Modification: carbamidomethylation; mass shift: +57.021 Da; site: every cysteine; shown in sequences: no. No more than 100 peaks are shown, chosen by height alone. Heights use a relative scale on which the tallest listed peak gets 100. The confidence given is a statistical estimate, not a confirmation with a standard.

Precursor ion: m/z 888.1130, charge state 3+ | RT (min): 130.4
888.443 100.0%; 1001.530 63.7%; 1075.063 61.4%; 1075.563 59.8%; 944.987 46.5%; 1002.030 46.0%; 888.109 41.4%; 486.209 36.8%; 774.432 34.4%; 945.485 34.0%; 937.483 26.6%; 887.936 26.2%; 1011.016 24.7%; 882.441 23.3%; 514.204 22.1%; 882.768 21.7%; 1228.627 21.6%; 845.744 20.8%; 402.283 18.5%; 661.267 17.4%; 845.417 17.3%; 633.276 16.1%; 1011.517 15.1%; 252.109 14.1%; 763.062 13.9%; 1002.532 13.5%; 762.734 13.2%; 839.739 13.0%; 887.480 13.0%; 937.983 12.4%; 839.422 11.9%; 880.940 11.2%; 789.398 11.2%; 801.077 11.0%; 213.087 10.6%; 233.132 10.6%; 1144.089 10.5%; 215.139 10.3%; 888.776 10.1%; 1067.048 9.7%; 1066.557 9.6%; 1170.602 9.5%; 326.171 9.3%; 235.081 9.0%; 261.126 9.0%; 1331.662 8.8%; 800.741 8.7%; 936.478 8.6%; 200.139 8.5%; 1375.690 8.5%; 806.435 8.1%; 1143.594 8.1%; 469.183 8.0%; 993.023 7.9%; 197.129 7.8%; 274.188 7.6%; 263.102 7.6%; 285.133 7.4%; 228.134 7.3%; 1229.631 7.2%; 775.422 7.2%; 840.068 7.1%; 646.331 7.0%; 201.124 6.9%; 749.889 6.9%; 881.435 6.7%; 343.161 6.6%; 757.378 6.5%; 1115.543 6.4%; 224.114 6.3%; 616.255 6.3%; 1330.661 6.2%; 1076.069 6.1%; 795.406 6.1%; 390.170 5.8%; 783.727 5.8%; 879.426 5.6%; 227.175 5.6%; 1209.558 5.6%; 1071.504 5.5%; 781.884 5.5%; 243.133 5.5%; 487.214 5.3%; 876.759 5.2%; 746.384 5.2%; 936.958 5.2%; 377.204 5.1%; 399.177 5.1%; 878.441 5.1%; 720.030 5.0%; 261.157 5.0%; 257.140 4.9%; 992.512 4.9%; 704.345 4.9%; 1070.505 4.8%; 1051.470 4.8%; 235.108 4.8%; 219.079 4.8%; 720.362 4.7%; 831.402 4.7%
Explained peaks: 200.139 = IN-CO internal; 215.139 = EI-CO internal; 224.114 = NH-CO internal; 228.134 = IN internal; 235.108 = a(2); 243.133 = EI internal; 252.109 = NH internal; 257.140 = HF-CO internal; 263.102 = b(2); 285.133 = HF internal; 399.177 = NHF internal; 402.283 = y(3); 486.209 = a(4); 487.214 = a(4) isotope; 514.204 = b(4); 633.276 = a(5); 661.267 = b(5); 749.889 = y(12)++; 757.378 = b(12)-H2O++; 762.734 = y(18)+++; 763.062 = y(18)+++ isotope; 774.432 = y(6); 800.741 = y(19)+++; 801.077 = y(19)+++ isotope; 806.435 = y(13)++; 878.441 = b(14)-H2O++; 882.441 = p-NH3+++; 888.109 = p+++; 888.443 = p+++ isotope; 888.776 = p+++ 2nd isotope; 936.478 = y(15)-NH3++; 944.987 = y(15)++; 945.485 = y(15)++ isotope; 993.023 = y(16)-NH3++; 1001.530 = y(16)++; 1002.030 = y(16)++ isotope; 1002.532 = y(16)++ 2nd isotope; 1051.470 = b(8); 1066.557 = y(17)-NH3++; 1075.063 = y(17)++; 1075.563 = y(17)++ isotope; 1076.069 = y(17)++ 2nd isotope; 1143.594 = y(18)++; 1144.089 = y(18)++ isotope; 1228.627 = y(10); 1229.631 = y(10) isotope; 1331.662 = p++
Sequence: FDNHFINYLNRPEIDGWEVRK (very strong, 99%)
Mods: none; Elemental formula: C122H176N34O34; Explained intensity: 65%; Cleavages seen: 10 of 20; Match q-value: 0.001; Organism: Caenorhabditis elegans; Measured neutral mass: 2661.317 Da; Residues whose order the peaks leave open: F1-D2, N7-Y8, N10-R11, P12-D15, G16-E18, V19-K21

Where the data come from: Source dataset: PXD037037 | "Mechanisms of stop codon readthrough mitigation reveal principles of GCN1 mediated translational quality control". Species listed for the study: Caenorhabditis elegans and Homo sapiens. Digestion enzyme: trypsin. Instrument used: Q Exactive HF. Fragmentation used: HCD.